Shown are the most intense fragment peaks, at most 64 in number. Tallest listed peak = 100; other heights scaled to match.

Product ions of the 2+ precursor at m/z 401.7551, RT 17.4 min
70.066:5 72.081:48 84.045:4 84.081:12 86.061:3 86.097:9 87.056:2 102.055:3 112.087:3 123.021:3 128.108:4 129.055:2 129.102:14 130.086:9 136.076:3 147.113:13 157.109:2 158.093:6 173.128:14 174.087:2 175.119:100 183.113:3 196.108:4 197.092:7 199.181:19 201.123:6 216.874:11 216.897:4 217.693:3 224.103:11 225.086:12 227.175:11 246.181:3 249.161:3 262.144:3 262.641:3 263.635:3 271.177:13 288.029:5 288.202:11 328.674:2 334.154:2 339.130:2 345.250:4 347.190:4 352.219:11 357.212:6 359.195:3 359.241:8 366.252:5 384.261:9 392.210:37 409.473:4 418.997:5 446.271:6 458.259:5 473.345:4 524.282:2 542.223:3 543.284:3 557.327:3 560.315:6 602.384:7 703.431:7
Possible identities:
- VTEKVVK, 99%
Monoisotopic mass: 801.4960 Da; Precursor mass error: -0.4 ppm; Backbone bonds with an ion: 6 of 6; Protein: Protein PRRC2C (Prrc2c, Q3TLH4); Residues: 1017-1023; Neutral mass: 801.496 Da; Order not fixed by the main ion series: none
Identified fragments:
70.066 5 ?
72.081 48 immonium V
84.045 4 immonium E-H2O
84.081 12 immonium K-NH3
86.061 3 ?
86.097 9 ?
87.056 2 ?
102.055 3 immonium E
112.087 3 ?
123.021 3 ?
128.108 4 ?
129.055 2 ?
129.102 14 y1-H2O
130.086 9 y1-NH3
136.076 3 ?
147.113 13 y1
157.109 2 ?
158.093 6 ?
173.128 14 a2
174.087 2 ?
175.119 100 ?
183.113 3 b2-H2O
196.108 4 ?
197.092 7 ?
199.181 19 ?
201.123 6 b2
216.874 11 ?
216.897 4 ?
217.693 3 ?
224.103 11 ?
225.086 12 ?
227.175 11 ?
246.181 3 y2
249.161 3 ?
262.144 3 ?
262.641 3 ?
263.635 3 ?
271.177 13 ?
288.029 5 ?
288.202 11 ?
328.674 2 ?
334.154 2 ?
339.130 2 ?
345.250 4 y3
347.190 4 ?
352.219 11 y6++
357.212 6 internal-EKV
359.195 3 ?
359.241 8 ?
366.252 5 ?
384.261 9 ?
392.210 37 ?
409.473 4 ?
418.997 5 ?
446.271 6 ?
458.259 5 b4
473.345 4 y4
524.282 2 ?
542.223 3 ?
543.284 3 ?
557.327 3 b5
560.315 6 ?
602.384 7 y5
703.431 7 y6

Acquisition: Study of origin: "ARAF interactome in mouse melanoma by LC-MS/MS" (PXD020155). Source species: Mus musculus. Recorded for this sample: strain: NRAS-mutated mouse melanoma cells; material: cultured melanoma cells; medium: HAM F-12 with 10% fetal bovine serum; extract: anti-ARAF immunoprecipitation, on-bead tryptic digest. Digest: trypsin. The peptide ions were fragmented by HCD; the mass spectrometer was Q Exactive HF-X.